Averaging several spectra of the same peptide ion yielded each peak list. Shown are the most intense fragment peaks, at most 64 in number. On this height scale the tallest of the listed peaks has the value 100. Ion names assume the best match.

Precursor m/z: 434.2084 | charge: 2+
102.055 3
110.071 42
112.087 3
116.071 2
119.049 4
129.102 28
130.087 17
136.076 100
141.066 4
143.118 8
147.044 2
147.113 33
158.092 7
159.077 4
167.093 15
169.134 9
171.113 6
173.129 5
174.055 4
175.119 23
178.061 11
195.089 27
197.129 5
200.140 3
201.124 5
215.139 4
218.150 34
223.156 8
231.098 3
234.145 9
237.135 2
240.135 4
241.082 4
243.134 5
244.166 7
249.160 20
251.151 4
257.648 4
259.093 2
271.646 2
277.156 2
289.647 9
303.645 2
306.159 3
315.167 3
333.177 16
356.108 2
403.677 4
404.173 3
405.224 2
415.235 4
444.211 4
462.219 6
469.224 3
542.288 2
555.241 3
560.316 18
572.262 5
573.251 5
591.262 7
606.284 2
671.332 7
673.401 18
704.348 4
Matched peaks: immonium Y 136.076, y2+ 218.150, y1+ 147.113, y1-H2O+ 129.102, a2+ 249.160, y1-NH3+ 130.087, y3+ 333.177, y5+ 591.262, y4+ 462.219, y2-NH3+ 201.124, internal-LE 243.134, y5-H2O+ 573.251, internal-LE-CO 215.139, y4-H2O+ 444.211, y6+ 704.348, internal-EE-H2O 241.082, y2-H2O+ 200.140, immonium E 102.055, y3-H2O+ 315.167, internal-EE-CO 231.098, b2+ 277.156, internal-EE 259.093
Assignment: YLEEN[Deamidated]AK 99%
PTMs: deamidation on N5 | Calculated monoisotopic mass: 866.4022 Da | Intensity explained: 50% | Cleavages seen: 6 of 6 | Stretches of unproven order: none

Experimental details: The sample material stems from Escherichia coli. Acquired with HCD fragmentation.